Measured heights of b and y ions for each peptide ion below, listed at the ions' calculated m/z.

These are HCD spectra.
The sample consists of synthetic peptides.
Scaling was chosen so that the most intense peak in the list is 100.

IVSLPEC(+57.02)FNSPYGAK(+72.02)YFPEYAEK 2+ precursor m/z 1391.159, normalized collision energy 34
147.113 : 15 y1+, 213.160 : 42 b2+, 300.192 : 32 b3+
347.193 : 14 y3+, 510.256 : 30 y4+, 639.298 : 8 y5+
736.351 : 100 y6+, 883.420 : 29 y7+, 1046.483 : 12 y8+
1246.599 : 12 y9+, 1634.774 : 16 y13+

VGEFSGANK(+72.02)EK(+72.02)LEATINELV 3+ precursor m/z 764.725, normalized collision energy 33
118.086 : 66 y1+, 157.097 : 49 b2+, 231.170 : 90 y2+
286.140 : 100 b3+, 360.213 : 4 y3+, 433.208 : 44 b4+
474.256 : 4 y4+, 481.733 : 8 b9++, 520.240 : 24 b5+
546.254 : 4 b10++, 577.262 : 15 b6+, 587.340 : 3 y5+
646.312 : 70 b11++, 648.299 : 47 b7+, 702.854 : 27 b12++
762.342 : 40 b8+, 767.375 : 18 b13++, 802.894 : 8 b14++
853.418 : 11 b15++, 886.967 : 4 y15++, 888.467 : 6 y8+
962.458 : 69 b9+, 1031.502 : 6 b18++, 1068.539 : 4 y18++
1091.500 : 98 b10+, 1291.616 : 93 b11+, 1404.701 : 51 b12+
1533.743 : 15 b13+, 1604.780 : 6 b14+, 1705.828 : 4 b15+

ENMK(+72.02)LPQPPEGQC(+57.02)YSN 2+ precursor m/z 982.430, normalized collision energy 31
133.061 : 24 y1+, 220.093 : 21 y2+, 244.093 : 60 b2+
375.133 : 62 b3+, 383.156 : 11 y3+, 554.279 : 2 b9++
575.249 : 84 b4+, 688.333 : 100 b5+, 728.267 : 3 y6+
785.386 : 7 b6+, 913.445 : 34 b7+, 1010.498 : 2 b8+
1236.593 : 1 b10+

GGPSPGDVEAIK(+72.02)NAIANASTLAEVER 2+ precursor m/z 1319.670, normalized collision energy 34
175.119 : 25 y1+, 212.103 : 8 b3+, 299.135 : 13 b4+
304.162 : 12 y2+, 396.188 : 5 b5+, 403.230 : 24 y3+
453.209 : 5 b6+, 532.273 : 14 y4+, 568.236 : 12 b7+
603.310 : 29 y5+, 667.305 : 11 b8+, 683.336 : 5 b14++
716.394 : 13 y6+, 796.347 : 8 b9+, 817.441 : 19 y7+
867.384 : 14 b10+, 904.473 : 35 y8+, 975.511 : 26 y9+
980.468 : 13 b11+, 1089.553 : 46 y10+, 1160.591 : 100 y11+
1170.606 : 4 y22++, 1180.584 : 9 b12+, 1273.675 : 50 y12+
1344.712 : 48 y13+, 1365.664 : 3 b14+, 1458.755 : 68 y14+
1658.871 : 74 y15+, 1771.955 : 27 y16+, 1842.992 : 22 y17+
1972.035 : 18 y18+

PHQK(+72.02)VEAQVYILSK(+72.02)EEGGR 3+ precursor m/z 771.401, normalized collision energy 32
175.119 : 42 y1+, 232.140 : 12 y2+, 235.119 : 8 b2+
289.162 : 16 y3+, 331.685 : 6 b5++, 363.178 : 11 b3+
374.185 : 4 y6++, 396.206 : 40 b6++, 417.701 : 10 y7++
418.204 : 27 y4+, 431.725 : 18 b7++, 474.243 : 7 y8++
495.754 : 37 b8++, 530.785 : 2 y9++, 545.288 : 79 b9++
547.247 : 26 y5+, 563.294 : 14 b4+, 612.317 : 1 y10++
626.820 : 17 b10++, 662.362 : 21 b5+, 683.362 : 5 b11++
725.880 : 7 y12++, 739.904 : 6 b12++, 747.363 : 14 y6+
761.399 : 1 y13++, 791.405 : 27 b6+, 834.395 : 100 y7+
862.442 : 30 b7+, 947.479 : 74 y8+, 990.500 : 47 b8+
1039.542 : 1 y17++, 1060.563 : 42 y9+, 1089.569 : 34 b9+
1223.627 : 32 y10+, 1252.632 : 21 b10+, 1322.695 : 5 y11+
1365.716 : 6 b11+, 1450.754 : 2 y12+

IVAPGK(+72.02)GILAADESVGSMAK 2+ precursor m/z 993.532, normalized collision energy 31
147.113 : 15 y1+, 213.160 : 52 b2+, 218.150 : 14 y2+
284.197 : 15 b3+, 349.190 : 6 y3+, 436.222 : 7 y4+
438.271 : 9 b5+, 493.244 : 29 y5+, 533.248 : 1 y11++
589.790 : 1 y12++, 592.312 : 15 y6+, 638.387 : 24 b6+
679.344 : 8 y7+, 695.409 : 5 b7+, 774.901 : 2 y15++
803.411 : 1 y16++, 808.387 : 18 y8+, 808.493 : 2 b8+
851.938 : 100 y17++, 887.456 : 32 y18++, 921.577 : 1 b9+
923.414 : 20 y9+, 1065.488 : 45 y11+, 1178.572 : 57 y12+
1291.656 : 6 y13+, 1348.678 : 36 y14+, 1548.794 : 3 y15+
1605.815 : 3 y16+, 1702.868 : 11 y17+, 1773.905 : 1 y18+

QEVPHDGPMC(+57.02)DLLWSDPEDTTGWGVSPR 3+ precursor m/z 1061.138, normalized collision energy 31
175.119 : 43 y1+, 258.108 : 12 b2+, 272.172 : 21 y2+
357.177 : 24 b3+, 359.204 : 38 y3+, 515.294 : 24 y5+
538.262 : 1 y10++, 576.234 : 1 b10++, 591.289 : 1 b5+
633.748 : 23 b11++, 651.310 : 49 y12++, 690.290 : 21 b12++
701.373 : 12 y6+, 706.315 : 5 b6+, 708.823 : 1 y13++
746.832 : 18 b13++, 758.394 : 35 y7+, 763.337 : 1 b7+
839.871 : 3 b14++, 845.379 : 4 y15++, 859.442 : 16 y8+
860.390 : 5 b8+, 883.387 : 3 b15++, 960.490 : 13 y9+
991.430 : 4 b9+, 1075.517 : 11 y10+, 1204.559 : 100 y11+
1238.549 : 1 y22++, 1266.488 : 2 b11+, 1301.612 : 74 y12+
1364.592 : 6 y24++, 1379.572 : 5 b12+, 1416.639 : 17 y13+
1492.656 : 6 b13+, 1503.671 : 18 y14+, 1678.735 : 2 b14+
1689.750 : 5 y15+, 1802.834 : 1 y16+

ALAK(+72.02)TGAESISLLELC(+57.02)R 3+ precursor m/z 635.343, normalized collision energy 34
175.119 : 100 y1+, 185.128 : 56 b2+, 256.166 : 20 b3+
343.198 : 8 b7++, 451.235 : 10 b9++, 456.282 : 42 b4+
557.329 : 30 b5+, 614.351 : 20 b6+, 685.388 : 45 b7+
814.430 : 50 b8+, 824.932 : 35 y14++, 901.463 : 54 b9+
1014.547 : 7 b10+, 1101.579 : 9 b11+

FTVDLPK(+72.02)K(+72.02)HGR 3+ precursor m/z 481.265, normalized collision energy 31
175.119 : 4 y1+, 232.140 : 4 y2+, 249.123 : 17 b2+
369.199 : 9 y3+, 385.219 : 1 y5++, 433.746 : 100 y6++
463.219 : 3 b4+, 490.288 : 49 y7++, 547.801 : 18 y8++
569.315 : 8 y4+, 576.303 : 4 b5+, 597.336 : 39 y9++
647.859 : 17 y10++, 769.432 : 4 y5+, 866.484 : 56 y6+
1094.595 : 12 y8+

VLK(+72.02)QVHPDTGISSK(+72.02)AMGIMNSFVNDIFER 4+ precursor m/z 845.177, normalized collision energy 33
175.119 : 9 y1+, 213.160 : 34 b2+, 226.119 : 100 y3++
304.162 : 6 y2+, 383.208 : 4 b10+++, 413.276 : 3 b3+
451.230 : 10 y3+, 564.314 : 10 y4+, 574.309 : 2 b10++
630.851 : 2 b11++, 679.341 : 4 y5+, 717.883 : 3 b13++
777.462 : 10 b6+, 793.384 : 17 y6+, 874.515 : 32 b7+
892.452 : 16 y7+, 989.541 : 5 b8+, 1039.521 : 9 y8+
1126.553 : 9 y9+, 1147.611 : 6 b10+, 1240.596 : 14 y10+
1260.695 : 6 b11+, 1371.636 : 11 y11+, 1434.759 : 5 b13+
1541.742 : 3 y13+

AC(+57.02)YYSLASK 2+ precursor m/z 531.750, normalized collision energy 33
147.113 : 15 y1+, 232.075 : 65 b2+, 234.145 : 28 y2+
305.182 : 34 y3+, 395.138 : 5 b3+, 418.266 : 17 y4+
496.231 : 7 y8++, 505.298 : 49 y5+, 668.361 : 71 y6+
831.425 : 100 y7+, 991.455 : 6 y8+

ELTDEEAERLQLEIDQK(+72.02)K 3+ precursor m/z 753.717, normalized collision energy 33
147.113 : 21 y1+, 243.134 : 45 b2+, 344.182 : 4 b3+
347.229 : 54 y2+, 352.203 : 3 y5++, 459.209 : 3 b4+
475.287 : 33 y3+, 590.314 : 46 y4+, 657.812 : 3 b11++
671.888 : 20 y10++, 703.398 : 38 y5+, 736.409 : 23 y11++
771.928 : 65 y12++, 832.441 : 36 y6+, 836.449 : 62 y13++
900.971 : 54 y14++, 945.525 : 32 y7+, 958.484 : 62 y15++
1009.008 : 100 y16++, 1065.550 : 3 y17++, 1073.475 : 4 b9+
1073.584 : 6 y8+, 1186.559 : 8 b10+, 1314.617 : 18 b11+
1427.701 : 11 b12+

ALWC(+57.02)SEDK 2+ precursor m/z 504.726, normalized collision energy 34
147.113 : 31 y1+, 185.128 : 18 b2+, 262.140 : 25 y2+
371.208 : 3 b3+, 391.182 : 6 y3+, 412.666 : 5 y6++
469.208 : 2 y7++, 478.214 : 48 y4+, 638.245 : 81 y5+
824.324 : 100 y6+, 937.408 : 5 y7+